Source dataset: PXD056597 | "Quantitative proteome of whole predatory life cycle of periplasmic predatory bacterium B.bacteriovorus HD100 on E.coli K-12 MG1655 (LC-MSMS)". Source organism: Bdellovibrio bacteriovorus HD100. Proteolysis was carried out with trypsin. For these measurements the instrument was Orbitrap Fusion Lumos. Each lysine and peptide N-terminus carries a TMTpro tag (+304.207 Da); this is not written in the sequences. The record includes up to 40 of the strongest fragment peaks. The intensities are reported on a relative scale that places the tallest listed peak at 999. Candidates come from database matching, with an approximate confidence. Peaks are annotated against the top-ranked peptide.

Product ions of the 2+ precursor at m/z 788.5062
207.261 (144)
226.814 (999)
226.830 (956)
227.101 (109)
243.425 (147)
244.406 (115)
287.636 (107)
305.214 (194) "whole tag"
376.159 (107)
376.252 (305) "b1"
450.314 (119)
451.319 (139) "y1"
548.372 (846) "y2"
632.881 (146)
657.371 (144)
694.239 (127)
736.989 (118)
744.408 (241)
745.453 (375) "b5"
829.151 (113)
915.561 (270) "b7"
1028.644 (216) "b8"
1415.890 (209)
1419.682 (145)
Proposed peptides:
#1 ALGAQLGLPK (99%)
Modified residues: only the fixed ones
Calculated mass: 1575.0005 Da
Error: -1.7 ppm
Bond coverage: 5 of 9
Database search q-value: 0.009
From protein: GMP synthase [glutamine-hydrolyzing] (guaA, Q6MLD2)
Protein positions: 367-376
Species: Bdellovibrio bacteriovorus
Observed mass: 1574.998 Da
Residues the ladder does not order: L2-Q5, L6-G7